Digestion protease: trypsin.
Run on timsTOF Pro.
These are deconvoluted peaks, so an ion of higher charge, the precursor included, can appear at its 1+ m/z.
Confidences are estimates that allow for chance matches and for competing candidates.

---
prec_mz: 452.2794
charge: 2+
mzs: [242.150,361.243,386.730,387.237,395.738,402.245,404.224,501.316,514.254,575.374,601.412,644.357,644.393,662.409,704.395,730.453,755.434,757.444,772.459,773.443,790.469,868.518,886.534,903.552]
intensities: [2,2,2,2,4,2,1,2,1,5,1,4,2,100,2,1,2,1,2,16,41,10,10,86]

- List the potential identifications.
  LQSK(+86.04)TIK (0.90)

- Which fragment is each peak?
  361.24 (y3), 575.37 (y4), 662.41 (y5), 790.47 (y6), 395.74 (y6++), 242.15 (b2), 644.36 (b5), 757.44 (b6), 644.39 (y5-H2O), 772.46 (y6-H2O), 773.44 (y6-NH3), 386.73 (y6-H2O++), 903.55 (precursor)

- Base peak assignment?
  The m/z 662.409 peak is y5, meaning the last 5 residues (SKTIK), charge 1+.

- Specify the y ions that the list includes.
  y3, y4, y5 and y6.

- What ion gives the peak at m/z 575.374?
  m/z 575.374 is assigned as y4, that is, the last 4 residues (KTIK), charge 1+.